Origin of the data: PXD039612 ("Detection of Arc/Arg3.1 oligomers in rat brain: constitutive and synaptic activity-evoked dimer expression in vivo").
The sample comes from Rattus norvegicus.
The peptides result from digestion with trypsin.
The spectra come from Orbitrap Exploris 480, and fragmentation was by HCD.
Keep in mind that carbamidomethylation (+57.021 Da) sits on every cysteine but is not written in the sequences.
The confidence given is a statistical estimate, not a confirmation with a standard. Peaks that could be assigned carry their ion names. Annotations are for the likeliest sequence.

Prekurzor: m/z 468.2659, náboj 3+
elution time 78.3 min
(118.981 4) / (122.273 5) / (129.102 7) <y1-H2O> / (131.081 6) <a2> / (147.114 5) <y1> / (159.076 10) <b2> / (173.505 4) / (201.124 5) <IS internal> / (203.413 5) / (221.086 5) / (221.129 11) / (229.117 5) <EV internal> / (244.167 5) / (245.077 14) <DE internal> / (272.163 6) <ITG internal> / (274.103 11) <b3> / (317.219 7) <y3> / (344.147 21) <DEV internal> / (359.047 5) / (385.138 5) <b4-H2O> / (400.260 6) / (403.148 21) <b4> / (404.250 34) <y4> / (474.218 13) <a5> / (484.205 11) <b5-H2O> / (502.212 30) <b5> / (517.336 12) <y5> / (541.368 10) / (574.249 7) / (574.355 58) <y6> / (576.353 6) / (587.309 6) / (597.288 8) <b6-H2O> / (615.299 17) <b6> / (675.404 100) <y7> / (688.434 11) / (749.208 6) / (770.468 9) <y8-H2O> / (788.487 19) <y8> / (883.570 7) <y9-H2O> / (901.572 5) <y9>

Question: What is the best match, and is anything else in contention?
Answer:
* SADEVLITGISGLK, probability 0.99

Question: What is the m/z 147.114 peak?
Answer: That's y1 at m/z 147.114, in other words the last residue (K), charge 1+.

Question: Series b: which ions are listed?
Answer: b2, b3, b4, b5 and b6.